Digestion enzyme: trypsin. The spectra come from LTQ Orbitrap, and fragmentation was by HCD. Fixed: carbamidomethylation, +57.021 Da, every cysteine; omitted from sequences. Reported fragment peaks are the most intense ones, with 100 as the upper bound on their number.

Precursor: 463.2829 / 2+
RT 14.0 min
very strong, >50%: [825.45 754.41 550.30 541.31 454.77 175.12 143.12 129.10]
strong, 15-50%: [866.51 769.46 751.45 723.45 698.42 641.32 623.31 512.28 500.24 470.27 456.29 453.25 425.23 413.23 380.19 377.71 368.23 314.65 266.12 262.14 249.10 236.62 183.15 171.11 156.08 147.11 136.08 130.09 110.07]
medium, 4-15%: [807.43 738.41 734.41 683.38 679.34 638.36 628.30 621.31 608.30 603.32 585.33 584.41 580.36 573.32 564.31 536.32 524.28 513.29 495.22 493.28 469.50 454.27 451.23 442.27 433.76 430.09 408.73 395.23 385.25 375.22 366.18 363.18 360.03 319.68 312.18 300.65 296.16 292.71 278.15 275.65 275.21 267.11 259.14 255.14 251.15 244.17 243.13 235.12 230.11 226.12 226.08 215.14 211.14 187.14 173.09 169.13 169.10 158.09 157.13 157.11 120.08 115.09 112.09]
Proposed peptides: {"RAIEAPLR": "confident, 99%"}
Elemental formula: C40H72N14O11; Calculated monoisotopic mass: 924.5505 Da; Precursor error: +0.8 ppm; Matched intensity: 29%; Bonds covered: 7 of 7; Precursor neutral mass: 924.551 Da
Fragment annotation: y1 (175.12), y3 (385.25), y4 (456.29), y5 (585.33), y6 (698.42), y7 (769.46), b4 (470.27), b5 (541.31), b6 (638.36), b6^2 (319.68), b7 (751.45), y1-H2O (157.11), y1-NH3 (158.09), y3-NH3 (368.23), b4-NH3 (453.25), b5-NH3 (524.28), a7 (723.45), prec-NH3^2 (454.77), Imm-R-NH3 (112.09)
Likely co-fragmented peptide: VAIEHLDK, 2+, precursor 462.76. Ions: y1 (147.11), b2 (171.11), y2 (262.14), y3 (375.22), y4 (512.28), b5 (550.30), y5 (641.32), y6 (754.41), y7 (825.45)